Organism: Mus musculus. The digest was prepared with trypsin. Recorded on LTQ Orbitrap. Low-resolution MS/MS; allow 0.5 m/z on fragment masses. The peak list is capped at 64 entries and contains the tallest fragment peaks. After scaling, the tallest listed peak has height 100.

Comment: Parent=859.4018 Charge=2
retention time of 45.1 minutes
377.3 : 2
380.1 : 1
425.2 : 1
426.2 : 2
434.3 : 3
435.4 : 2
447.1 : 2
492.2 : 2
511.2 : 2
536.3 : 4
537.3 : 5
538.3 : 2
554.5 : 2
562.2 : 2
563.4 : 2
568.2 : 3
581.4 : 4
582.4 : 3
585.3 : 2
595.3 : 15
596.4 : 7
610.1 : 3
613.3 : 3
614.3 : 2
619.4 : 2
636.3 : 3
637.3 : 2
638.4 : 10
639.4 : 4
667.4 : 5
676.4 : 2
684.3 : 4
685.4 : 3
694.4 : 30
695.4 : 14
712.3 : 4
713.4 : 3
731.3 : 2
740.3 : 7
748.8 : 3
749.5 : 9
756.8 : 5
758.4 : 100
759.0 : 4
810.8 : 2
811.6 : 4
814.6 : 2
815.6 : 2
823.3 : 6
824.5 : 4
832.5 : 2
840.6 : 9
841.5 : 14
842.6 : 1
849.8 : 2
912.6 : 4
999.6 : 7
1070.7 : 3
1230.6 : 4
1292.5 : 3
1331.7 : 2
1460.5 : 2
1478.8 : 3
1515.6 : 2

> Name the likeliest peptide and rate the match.
MAPSTC(cam)ASTGSLQWSK(+6) [99%]

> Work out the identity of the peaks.
426.2 [y3]; 536.3 [y4-H2O]; 537.3 [y4-NH3]; 538.3 [y4-NH3 13C]; 554.5 [y4]; 667.4 [y5]; 749.5 [y14-H2O 2+]; 758.4 [y14 2+]; 811.6 [y7]; 912.6 [y8]; 999.6 [y9]; 1070.7 [y10]; 1230.6 [y11]; 1292.5 [b13]; 1478.8 [b14]

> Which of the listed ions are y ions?
y3, y4, y5, y7, y8, y9, y10, y11 and y14.

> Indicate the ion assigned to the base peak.
Ion y14 2+ is the peak at m/z 758.4: the last 14 residues (PSTCASTGSLQWSK), charge 2+.

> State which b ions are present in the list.
b13 and b14.